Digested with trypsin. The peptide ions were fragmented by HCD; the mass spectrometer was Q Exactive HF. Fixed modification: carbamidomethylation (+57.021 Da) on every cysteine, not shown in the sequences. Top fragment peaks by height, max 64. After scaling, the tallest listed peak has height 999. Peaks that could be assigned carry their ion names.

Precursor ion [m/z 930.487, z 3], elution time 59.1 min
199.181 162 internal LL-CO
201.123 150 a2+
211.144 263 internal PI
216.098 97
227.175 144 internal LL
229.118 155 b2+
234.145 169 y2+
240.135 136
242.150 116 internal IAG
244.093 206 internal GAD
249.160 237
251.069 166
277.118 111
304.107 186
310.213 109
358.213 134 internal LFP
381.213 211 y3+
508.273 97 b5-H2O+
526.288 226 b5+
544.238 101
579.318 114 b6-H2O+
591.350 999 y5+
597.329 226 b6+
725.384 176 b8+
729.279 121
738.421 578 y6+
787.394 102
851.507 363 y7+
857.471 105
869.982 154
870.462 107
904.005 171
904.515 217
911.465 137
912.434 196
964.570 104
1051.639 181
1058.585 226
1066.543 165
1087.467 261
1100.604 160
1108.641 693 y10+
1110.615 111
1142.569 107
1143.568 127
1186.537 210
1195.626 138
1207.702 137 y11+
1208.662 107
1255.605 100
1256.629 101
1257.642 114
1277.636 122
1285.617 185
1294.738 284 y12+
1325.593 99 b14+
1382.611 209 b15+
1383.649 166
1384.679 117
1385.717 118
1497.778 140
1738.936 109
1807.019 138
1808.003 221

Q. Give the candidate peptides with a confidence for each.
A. LDSPIAGADGQNDAGLSVGSLLFPLFSK 99%